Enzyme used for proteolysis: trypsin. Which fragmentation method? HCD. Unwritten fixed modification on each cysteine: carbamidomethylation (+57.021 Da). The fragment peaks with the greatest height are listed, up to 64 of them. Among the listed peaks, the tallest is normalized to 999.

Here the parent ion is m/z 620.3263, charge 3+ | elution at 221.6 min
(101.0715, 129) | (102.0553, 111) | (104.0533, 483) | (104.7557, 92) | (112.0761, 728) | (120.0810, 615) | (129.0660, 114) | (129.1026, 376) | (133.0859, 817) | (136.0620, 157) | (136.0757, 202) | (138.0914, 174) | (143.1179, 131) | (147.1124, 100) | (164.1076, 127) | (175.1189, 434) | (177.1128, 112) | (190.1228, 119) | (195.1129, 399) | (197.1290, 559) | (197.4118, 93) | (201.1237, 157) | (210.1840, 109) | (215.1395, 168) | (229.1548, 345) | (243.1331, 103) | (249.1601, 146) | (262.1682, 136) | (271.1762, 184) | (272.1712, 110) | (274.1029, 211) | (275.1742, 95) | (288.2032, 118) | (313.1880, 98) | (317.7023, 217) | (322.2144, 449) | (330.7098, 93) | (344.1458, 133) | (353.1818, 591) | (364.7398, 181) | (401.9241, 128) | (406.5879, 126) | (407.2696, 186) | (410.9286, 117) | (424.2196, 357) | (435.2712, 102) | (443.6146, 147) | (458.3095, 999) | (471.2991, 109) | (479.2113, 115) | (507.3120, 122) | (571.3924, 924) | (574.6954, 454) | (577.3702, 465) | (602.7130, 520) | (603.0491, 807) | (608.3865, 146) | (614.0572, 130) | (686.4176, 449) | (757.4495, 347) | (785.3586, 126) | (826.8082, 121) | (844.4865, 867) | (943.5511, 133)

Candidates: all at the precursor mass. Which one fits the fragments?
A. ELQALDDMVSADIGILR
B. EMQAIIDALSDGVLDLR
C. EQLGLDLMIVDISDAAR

A, which is ELQALDDMVSADIGILR. For the b and y ions, the match counts are 10 for A, 2 for B and 1 for C.

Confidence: confident
Explained peaks:
101.07  immonium Q
102.06  a1
104.05  immonium M
175.12  y1
215.14  a2
243.13  b2
271.18  y2-NH3
274.10  internal SAD
288.20  y2
313.19  internal LQA
344.15  internal LDD
353.18  b3-H2O
424.22  b4-H2O
458.31  y4
571.39  y5
686.42  y6
757.45  y7
785.36  b7
844.49  y8
943.55  y9